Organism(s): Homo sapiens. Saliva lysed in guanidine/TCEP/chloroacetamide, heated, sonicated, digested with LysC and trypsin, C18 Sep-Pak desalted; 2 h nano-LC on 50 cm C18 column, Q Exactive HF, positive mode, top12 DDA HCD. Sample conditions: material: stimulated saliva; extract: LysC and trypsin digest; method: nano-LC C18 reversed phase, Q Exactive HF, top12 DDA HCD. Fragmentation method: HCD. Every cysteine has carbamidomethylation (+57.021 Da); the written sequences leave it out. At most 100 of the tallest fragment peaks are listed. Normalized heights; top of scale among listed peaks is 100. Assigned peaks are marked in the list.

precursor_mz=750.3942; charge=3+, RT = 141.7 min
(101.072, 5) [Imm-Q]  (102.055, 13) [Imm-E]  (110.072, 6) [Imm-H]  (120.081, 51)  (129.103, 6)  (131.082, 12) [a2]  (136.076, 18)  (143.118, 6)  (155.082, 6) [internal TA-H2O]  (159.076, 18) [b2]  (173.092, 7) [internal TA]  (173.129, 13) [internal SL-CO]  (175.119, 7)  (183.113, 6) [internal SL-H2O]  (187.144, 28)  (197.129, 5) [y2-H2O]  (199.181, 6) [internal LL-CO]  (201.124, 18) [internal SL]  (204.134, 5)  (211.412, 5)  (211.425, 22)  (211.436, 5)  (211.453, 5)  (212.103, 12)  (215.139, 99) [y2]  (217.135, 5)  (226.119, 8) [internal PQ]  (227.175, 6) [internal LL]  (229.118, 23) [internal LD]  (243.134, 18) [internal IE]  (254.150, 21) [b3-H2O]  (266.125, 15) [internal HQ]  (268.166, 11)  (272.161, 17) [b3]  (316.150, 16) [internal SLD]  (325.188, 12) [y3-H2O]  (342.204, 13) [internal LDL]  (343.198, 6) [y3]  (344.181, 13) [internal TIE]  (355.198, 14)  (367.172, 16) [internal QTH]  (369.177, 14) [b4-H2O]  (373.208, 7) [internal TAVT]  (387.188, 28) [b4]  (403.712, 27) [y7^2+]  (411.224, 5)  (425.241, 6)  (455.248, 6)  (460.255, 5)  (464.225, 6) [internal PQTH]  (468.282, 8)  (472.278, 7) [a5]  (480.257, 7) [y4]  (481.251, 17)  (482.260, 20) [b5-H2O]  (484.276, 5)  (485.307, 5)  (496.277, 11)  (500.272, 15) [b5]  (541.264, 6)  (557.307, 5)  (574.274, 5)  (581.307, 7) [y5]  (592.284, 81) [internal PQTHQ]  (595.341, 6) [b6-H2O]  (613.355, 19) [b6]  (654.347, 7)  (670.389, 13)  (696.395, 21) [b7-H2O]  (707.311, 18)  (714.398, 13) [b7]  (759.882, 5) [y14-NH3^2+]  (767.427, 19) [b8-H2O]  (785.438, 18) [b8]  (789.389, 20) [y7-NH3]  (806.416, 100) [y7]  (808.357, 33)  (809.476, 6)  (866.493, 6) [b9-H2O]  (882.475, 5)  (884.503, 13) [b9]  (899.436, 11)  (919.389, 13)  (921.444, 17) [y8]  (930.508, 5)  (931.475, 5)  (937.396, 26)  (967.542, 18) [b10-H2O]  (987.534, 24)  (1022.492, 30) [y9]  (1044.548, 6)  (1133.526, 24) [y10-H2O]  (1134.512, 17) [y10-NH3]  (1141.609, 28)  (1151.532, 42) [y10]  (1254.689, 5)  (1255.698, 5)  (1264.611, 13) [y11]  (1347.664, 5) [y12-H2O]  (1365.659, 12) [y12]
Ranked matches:
- ASLDLLTAVTIETDPQTHQPV (firm)
Monoisotopic mass: 2248.1587 Da | Precursor error: +0.9 ppm | Explained intensity: 68% | Bonds covered: 17 of 20 | Source protein: BPI fold-containing family A member 2 (BPIFA2, Q96DR5) | Position in protein: 148-168 | Protein's organism: Homo sapiens | Precursor neutral mass: 2248.161 Da | Order not fixed by the main ion series: A1-S2, P15-Q16, P20-V21